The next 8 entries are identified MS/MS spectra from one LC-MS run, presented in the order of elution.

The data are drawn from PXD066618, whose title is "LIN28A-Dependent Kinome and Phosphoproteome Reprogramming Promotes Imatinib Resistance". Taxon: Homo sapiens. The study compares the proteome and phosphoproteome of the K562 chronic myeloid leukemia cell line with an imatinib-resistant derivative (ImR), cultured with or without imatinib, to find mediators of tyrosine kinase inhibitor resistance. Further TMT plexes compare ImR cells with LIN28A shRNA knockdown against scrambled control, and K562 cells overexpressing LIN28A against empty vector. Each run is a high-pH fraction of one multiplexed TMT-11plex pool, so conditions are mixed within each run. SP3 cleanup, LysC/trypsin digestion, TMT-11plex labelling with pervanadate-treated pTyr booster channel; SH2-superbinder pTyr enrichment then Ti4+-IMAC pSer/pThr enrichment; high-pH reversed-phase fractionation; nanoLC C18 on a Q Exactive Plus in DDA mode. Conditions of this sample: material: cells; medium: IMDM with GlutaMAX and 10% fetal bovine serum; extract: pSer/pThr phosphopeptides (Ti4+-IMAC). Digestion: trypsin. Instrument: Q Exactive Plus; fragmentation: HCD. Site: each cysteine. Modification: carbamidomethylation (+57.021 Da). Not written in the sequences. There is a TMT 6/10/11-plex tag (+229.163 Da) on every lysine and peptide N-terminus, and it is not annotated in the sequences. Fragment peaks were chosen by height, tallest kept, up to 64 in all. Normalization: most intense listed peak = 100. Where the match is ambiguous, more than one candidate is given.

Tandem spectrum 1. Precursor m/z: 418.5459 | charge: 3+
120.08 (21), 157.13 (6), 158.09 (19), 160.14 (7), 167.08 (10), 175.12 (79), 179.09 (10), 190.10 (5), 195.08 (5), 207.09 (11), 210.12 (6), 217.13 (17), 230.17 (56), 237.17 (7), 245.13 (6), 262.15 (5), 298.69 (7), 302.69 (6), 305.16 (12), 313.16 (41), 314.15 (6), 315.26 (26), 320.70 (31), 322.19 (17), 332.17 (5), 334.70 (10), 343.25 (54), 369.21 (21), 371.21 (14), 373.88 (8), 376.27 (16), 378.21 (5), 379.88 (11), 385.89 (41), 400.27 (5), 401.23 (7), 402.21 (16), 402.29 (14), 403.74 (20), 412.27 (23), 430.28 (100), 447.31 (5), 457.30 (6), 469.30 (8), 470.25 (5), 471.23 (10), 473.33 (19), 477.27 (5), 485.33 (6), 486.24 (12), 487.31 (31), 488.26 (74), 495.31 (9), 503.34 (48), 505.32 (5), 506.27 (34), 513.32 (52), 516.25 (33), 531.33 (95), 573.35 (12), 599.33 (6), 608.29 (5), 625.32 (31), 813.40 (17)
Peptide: LSTHS[Phospho]PFR (confidence 99%)
Molecular formula: C50[13C]4H86N14[15N]O17P | Precursor mass error: -0.8 ppm | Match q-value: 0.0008
Interpreted peaks:
- 120.08: F immonium
- 158.09: y(1)-NH3
- 175.12: y(1)
- 210.12: y(3)^2
- 217.13: internal PF-CO
- 230.17: cleaved tag
- 245.13: internal PF
- 305.16: y(2)-NH3
- 313.16: y(5)-H3PO4^2
- 315.26: a(1)
- 322.19: y(2)
- 334.70: b(4)^2
- 343.25: b(1)
- 369.21: b(5)-H3PO4^2
- 385.89: parent-H3PO4^3
- 401.23: y(3)-H2O
- 402.21: y(3)-NH3
- 402.29: a(2)
- 412.27: b(2)-H2O
- 430.28: b(2)
- 488.26: y(4)-H3PO4
- 503.34: a(3)
- 513.32: b(3)-H2O
- 531.33: b(3)
- 625.32: y(5)-H3PO4
- 813.40: y(7)-H3PO4

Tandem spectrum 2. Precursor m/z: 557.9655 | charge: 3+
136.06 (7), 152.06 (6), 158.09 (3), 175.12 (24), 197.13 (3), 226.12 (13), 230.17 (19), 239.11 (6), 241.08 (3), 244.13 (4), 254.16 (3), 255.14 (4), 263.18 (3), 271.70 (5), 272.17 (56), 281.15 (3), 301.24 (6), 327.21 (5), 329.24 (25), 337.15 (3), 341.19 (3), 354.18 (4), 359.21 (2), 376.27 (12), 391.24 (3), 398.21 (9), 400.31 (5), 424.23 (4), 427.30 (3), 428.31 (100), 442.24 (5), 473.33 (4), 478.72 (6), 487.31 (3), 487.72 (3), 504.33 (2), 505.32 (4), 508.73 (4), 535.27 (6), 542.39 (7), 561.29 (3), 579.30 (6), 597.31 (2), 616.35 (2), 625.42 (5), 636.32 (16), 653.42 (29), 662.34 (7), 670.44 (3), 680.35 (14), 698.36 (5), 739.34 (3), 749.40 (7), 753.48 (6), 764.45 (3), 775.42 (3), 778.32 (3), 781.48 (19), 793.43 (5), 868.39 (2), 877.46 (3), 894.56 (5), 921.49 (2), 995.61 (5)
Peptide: VVPQQITHTS[Phospho]PR (confidence 98%)
Molecular formula: C67[13C]4H120N20[15N]O23P | Precursor mass error: +2.3 ppm
Interpreted peaks:
- 158.09: y(1)-NH3
- 175.12: y(1)
- 197.13: internal VP
- 226.12: internal PQ
- 230.17: cleaved tag
- 239.11: internal TH
- 254.16: y(2)-H2O
- 255.14: y(2)-NH3
- 272.17: y(2)
- 301.24: a(1)
- 329.24: b(1)
- 341.19: y(3)-H3PO4
- 354.18: internal PQQ
- 400.31: a(2)
- 428.31: b(2)
- 442.24: y(4)-H3PO4
- 579.30: y(5)-H3PO4
- 625.42: a(4)
- 653.42: b(4)
- 680.35: y(6)-H3PO4
- 753.48: a(5)
- 764.45: b(5)-NH3
- 778.32: y(6)
- 781.48: b(5)
- 793.43: y(7)-H3PO4
- 894.56: b(6)
- 921.49: y(8)-H3PO4
- 995.61: b(7)

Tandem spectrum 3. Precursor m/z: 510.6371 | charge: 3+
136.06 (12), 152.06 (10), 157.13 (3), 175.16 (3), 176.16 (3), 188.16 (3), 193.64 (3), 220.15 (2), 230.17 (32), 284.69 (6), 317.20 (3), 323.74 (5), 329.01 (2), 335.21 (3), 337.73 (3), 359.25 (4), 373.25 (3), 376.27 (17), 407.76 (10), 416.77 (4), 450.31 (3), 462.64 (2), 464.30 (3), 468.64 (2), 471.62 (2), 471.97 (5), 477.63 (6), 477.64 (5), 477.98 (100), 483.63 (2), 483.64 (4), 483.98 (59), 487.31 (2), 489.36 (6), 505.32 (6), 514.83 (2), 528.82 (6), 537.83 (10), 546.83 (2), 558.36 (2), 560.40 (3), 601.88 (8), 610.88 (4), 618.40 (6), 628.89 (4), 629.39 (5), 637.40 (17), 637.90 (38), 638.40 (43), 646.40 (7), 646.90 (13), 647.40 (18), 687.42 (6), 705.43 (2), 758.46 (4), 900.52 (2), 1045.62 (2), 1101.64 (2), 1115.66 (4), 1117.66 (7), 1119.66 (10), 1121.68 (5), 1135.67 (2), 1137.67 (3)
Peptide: SKAS[Phospho]LEK (confidence 99%)
Molecular formula: C56[13C]12H120N12[15N]3O21P | Precursor mass error: +3.9 ppm | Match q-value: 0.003
Interpreted peaks:
- 230.17: cleaved tag
- 317.20: b(1)
- 337.73: b(2)^2
- 373.25: b(3)^2
- 376.27: y(1)
- 407.76: b(4)-H3PO4^2
- 464.30: b(5)-H3PO4^2
- 477.98: parent-H3PO4^3
- 487.31: y(2)-H2O
- 505.32: y(2)
- 528.82: b(6)-H3PO4^2
- 558.36: y(6)-H3PO4^2
- 618.40: y(3)
- 687.42: y(4)-H3PO4
- 758.46: y(5)-H3PO4

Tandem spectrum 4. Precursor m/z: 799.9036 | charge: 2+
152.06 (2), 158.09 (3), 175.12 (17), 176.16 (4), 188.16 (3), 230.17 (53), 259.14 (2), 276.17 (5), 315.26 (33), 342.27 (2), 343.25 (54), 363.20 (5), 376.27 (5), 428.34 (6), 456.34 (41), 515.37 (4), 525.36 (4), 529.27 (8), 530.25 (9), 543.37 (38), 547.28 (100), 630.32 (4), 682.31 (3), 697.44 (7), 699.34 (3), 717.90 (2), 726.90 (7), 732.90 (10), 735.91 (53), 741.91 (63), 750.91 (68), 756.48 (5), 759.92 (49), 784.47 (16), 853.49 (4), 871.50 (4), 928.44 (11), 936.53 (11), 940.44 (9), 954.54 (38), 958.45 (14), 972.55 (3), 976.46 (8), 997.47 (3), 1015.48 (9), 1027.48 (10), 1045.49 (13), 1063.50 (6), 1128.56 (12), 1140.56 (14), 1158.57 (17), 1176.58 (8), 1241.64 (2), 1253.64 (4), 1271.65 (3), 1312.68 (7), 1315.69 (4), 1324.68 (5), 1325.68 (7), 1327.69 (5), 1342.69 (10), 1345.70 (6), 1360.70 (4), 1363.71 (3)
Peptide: IISPGSST[Phospho]PSSTR (confidence 98%)
Molecular formula: C61[13C]4H113N17[15N]O26P | Precursor mass error: +0.7 ppm | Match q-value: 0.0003
Interpreted peaks:
- 158.09: y(1)-NH3
- 175.12: y(1)
- 230.17: cleaved tag
- 259.14: y(2)-NH3
- 276.17: y(2)
- 315.26: a(1)
- 343.25: b(1)
- 363.20: y(3)
- 428.34: a(2)
- 456.34: b(2)
- 515.37: a(3)
- 525.36: b(3)-H2O
- 529.27: y(5)-H2O
- 530.25: y(5)-NH3
- 543.37: b(3)
- 547.28: y(5)
- 630.32: y(6)-H3PO4
- 697.44: b(5)
- 750.91: parent-H3PO4^2
- 756.48: a(6)
- 784.47: b(6)
- 853.49: b(7)-H2O
- 871.50: b(7)
- 954.54: b(8)-H3PO4
- 958.45: y(10)-H3PO4
- 1045.49: y(11)-H3PO4
- 1158.57: y(12)-H3PO4

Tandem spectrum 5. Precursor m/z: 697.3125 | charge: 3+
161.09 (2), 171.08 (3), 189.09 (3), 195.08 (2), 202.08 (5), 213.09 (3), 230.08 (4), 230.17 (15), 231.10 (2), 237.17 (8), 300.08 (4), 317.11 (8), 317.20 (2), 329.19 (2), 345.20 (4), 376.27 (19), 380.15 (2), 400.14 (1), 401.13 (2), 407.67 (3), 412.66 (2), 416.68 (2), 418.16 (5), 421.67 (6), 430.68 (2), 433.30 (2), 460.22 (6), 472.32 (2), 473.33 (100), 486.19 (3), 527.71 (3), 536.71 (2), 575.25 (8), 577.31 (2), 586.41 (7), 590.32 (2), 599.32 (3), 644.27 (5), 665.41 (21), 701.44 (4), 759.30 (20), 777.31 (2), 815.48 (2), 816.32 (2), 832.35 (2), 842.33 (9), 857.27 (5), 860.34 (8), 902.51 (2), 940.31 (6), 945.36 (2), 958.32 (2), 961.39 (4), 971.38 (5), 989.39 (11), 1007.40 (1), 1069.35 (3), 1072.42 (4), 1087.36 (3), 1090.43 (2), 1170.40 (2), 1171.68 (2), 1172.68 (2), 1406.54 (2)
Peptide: DDDS[Phospho]DTETSNDLPK (confidence 99%)
Molecular formula: C76[13C]8H135N18[15N]2O39P | Precursor mass error: +0.7 ppm | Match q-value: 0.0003
Interpreted peaks:
- 161.09: internal TS-CO
- 171.08: internal TS-H2O
- 189.09: internal TS
- 202.08: internal SN
- 213.09: internal TE-H2O
- 230.08: internal ND
- 230.17: cleaved tag
- 231.10: internal TE
- 237.17: y(2)^2
- 317.11: internal SND
- 317.20: a(1)
- 345.20: b(1)
- 376.27: y(1)
- 418.16: internal TSND
- 460.22: b(2)
- 473.33: y(2)
- 575.25: b(3)
- 586.41: y(3)
- 644.27: b(4)-H3PO4
- 701.44: y(4)
- 759.30: b(5)-H3PO4
- 815.48: y(5)
- 857.27: b(5)
- 860.34: b(6)-H3PO4
- 902.51: y(6)
- 940.31: b(6)-H2O
- 958.32: b(6)
- 989.39: b(7)-H3PO4
- 1069.35: b(7)-H2O
- 1087.36: b(7)
- 1090.43: b(8)-H3PO4
- 1170.40: b(8)-H2O
- 1406.54: b(11)-H3PO4

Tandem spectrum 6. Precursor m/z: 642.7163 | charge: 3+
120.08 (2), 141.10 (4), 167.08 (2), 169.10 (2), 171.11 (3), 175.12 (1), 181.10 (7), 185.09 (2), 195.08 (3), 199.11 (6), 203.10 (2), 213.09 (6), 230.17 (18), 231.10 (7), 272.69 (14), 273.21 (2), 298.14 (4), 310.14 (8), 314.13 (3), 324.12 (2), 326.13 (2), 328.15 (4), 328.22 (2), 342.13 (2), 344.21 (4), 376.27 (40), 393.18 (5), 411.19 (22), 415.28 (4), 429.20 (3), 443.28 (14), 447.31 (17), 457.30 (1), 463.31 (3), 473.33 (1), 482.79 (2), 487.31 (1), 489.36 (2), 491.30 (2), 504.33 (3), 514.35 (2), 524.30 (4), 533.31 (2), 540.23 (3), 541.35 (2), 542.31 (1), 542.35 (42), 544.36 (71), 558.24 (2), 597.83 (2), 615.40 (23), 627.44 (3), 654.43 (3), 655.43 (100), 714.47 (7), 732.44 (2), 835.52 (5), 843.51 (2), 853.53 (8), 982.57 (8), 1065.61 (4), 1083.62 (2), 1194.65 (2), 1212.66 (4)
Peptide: NVVLPTETEVAPAK (confidence 99%)
Molecular formula: C81[13C]8H150N18[15N]2O26 | Precursor mass error: +1.6 ppm | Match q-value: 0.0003
Interpreted peaks:
- 141.10: internal AP-CO
- 169.10: internal AP
- 171.11: internal VA
- 181.10: internal PT-H2O
- 199.11: internal PT
- 203.10: internal TE-CO
- 213.09: internal TE-H2O
- 230.17: cleaved tag
- 231.10: internal TE
- 272.69: y(3)^2
- 310.14: internal PTE-H2O
- 328.15: internal PTE
- 344.21: b(1)
- 376.27: y(1)
- 415.28: a(2)
- 429.20: internal PTET
- 443.28: b(2)
- 447.31: y(2)
- 514.35: a(3)
- 542.35: b(3)
- 544.36: y(3)
- 558.24: internal PTETE
- 615.40: y(4)
- 627.44: a(4)
- 655.43: b(4)
- 714.47: y(5)
- 835.52: b(6)-H2O
- 843.51: y(6)
- 853.53: b(6)
- 982.57: b(7)
- 1065.61: b(8)-H2O
- 1083.62: b(8)
- 1194.65: b(9)-H2O
- 1212.66: b(9)

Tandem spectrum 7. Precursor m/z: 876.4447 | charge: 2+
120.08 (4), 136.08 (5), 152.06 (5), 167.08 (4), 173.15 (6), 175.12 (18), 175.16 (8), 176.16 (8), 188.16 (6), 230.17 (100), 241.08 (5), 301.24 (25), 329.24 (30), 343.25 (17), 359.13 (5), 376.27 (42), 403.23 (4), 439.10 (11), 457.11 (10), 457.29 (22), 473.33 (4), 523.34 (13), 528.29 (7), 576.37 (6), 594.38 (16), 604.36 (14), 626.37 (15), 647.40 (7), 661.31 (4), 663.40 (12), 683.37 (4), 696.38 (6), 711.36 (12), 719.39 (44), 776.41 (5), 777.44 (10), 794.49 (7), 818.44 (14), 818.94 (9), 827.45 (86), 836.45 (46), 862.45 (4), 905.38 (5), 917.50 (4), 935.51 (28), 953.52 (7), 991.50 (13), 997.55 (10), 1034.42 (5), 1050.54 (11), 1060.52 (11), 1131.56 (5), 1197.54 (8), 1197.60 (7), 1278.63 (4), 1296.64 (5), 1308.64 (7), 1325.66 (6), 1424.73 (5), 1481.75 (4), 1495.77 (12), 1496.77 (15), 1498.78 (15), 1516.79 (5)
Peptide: VQFDGTNS[Phospho]AFK (confidence 99%)
Molecular formula: C70[13C]8H121N16[15N]2O25P | Precursor mass error: +2.9 ppm | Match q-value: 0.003
Interpreted peaks:
- 120.08: F immonium
- 230.17: cleaved tag
- 301.24: a(1)
- 329.24: b(1)
- 376.27: y(1)
- 457.29: b(2)
- 523.34: y(2)
- 576.37: a(3)
- 594.38: y(3)
- 604.36: b(3)
- 663.40: y(4)-H3PO4
- 719.39: b(4)
- 776.41: b(5)
- 777.44: y(5)-H3PO4
- 827.45: parent-H3PO4^2
- 935.51: y(7)-H3PO4
- 991.50: b(7)
- 1050.54: y(8)-H3PO4
- 1060.52: b(8)-H3PO4
- 1131.56: b(9)-H3PO4
- 1197.60: y(9)-H3PO4
- 1278.63: b(10)-H3PO4
- 1325.66: y(10)-H3PO4

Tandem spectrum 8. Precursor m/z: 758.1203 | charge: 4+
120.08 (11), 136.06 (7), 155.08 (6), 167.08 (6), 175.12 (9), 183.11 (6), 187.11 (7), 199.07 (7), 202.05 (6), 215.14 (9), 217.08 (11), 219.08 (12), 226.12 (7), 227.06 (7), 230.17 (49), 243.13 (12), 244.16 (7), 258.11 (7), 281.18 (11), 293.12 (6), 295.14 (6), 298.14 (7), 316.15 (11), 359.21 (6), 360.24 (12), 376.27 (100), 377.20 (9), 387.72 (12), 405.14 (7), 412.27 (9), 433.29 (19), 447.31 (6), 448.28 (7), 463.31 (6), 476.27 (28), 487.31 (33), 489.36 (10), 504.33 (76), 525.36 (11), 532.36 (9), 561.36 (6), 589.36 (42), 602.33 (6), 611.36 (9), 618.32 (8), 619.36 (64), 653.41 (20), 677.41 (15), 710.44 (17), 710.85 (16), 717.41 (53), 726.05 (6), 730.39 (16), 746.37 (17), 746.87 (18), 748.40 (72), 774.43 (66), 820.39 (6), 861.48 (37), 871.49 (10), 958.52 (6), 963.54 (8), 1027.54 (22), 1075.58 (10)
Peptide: M[Oxidation]VIQGPSS[Phospho]PQGEAM[Oxidation]VTDVLEDQK (confidence 95%)
Molecular formula: C119[13C]8H212N29[15N]2O47PS2 | Precursor mass error: -0.6 ppm | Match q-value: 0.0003
Interpreted peaks:
- 155.08: internal GP
- 199.07: internal TD-H2O
- 215.14: internal LE-CO
- 217.08: internal TD
- 219.08: internal AM[Oxidation]
- 226.12: internal PQ
- 230.17: cleaved tag
- 243.13: internal LE
- 244.16: y(2)-NH3^2
- 258.11: internal GEA
- 298.14: internal VTD-H2O
- 316.15: internal VTD
- 376.27: y(1)
- 377.20: b(1)
- 405.14: internal GEAM[Oxidation]
- 412.27: b(2)-CH4SO
- 448.28: a(2)
- 476.27: b(2)
- 487.31: y(2)-NH3
- 504.33: y(2)
- 525.36: b(3)-CH4SO
- 561.36: a(3)
- 589.36: b(3)
- 602.33: y(3)-NH3
- 619.36: y(3)
- 653.41: b(4)-CH4SO
- 710.44: b(5)-CH4SO
- 717.41: b(4)
- 730.39: y(4)-H2O
- 748.40: y(4)
- 774.43: b(5)
- 861.48: y(5)
- 871.49: b(6)
- 958.52: b(7)
- 1027.54: b(8)-H3PO4
- 1075.58: y(7)